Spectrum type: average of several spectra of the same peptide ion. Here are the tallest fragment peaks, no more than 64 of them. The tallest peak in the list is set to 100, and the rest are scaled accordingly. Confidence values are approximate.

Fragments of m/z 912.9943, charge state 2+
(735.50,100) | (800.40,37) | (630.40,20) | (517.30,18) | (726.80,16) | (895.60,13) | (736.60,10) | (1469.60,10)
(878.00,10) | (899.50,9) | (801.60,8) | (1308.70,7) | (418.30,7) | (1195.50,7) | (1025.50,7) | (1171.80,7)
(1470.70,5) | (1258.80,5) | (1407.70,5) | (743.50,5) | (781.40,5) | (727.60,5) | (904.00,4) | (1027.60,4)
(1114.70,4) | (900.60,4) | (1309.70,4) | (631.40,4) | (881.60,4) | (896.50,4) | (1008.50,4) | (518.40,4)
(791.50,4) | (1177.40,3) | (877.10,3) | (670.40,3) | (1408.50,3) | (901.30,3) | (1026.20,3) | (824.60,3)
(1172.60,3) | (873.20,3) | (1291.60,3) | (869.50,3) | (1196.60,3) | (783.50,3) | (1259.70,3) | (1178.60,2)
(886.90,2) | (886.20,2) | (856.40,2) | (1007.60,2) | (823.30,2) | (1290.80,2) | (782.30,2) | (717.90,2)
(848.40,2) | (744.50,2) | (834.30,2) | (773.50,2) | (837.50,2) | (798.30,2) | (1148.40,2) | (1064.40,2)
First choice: LLEPNSGSQVGLIVNER
How sure: 99%
Modifications: none | Theoretical neutral mass: 1823.9741 Da | From protein: Protein bcp1 (bcp1, O74907) | Species: Schizosaccharomyces pombe | Order not shown by the fragments: L1-E3, P4-N5, N15-R17
Assigned peaks: 735.50 is y14++; 800.40 is y7+; 630.40 is y5+; 517.30 is y4+; 726.80 is y14-H2O++ or y14-NH3++; 1469.60 is y14+; 899.50 is y8+; 801.60 is y7+ isotope; 1308.70 is b13+; 418.30 is y3+; 1195.50 is b12+; 1025.50 is b10+; 1171.80 is y11+; 1470.70 is y14+ isotope; 1258.80 is y12+; 1407.70 is b14+; 743.50 is y6+; 781.40 is b8-NH3+; 904.00 is parent-H2O++; 1027.60 is y9+; 1114.70 is y10+; 900.60 is y8+ isotope; 1309.70 is b13+ isotope; 631.40 is y5+ isotope; 881.60 is y8-H2O+; 1008.50 is b10-NH3+; 518.40 is y4+ isotope; 1408.50 is b14+ isotope; 1291.60 is b13-NH3+; 1196.60 is b12+ isotope; 783.50 is y7-NH3+; 1259.70 is y12+ isotope; 1007.60 is b10-H2O+; 1290.80 is b13-H2O+; 782.30 is b8-NH3+ isotope; 744.50 is y6+ isotope; 798.30 is b8+

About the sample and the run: Sample organism: Schizosaccharomyces pombe. Method used for fragmentation: CID. MS2 resolution: low (0.5 m/z tolerance).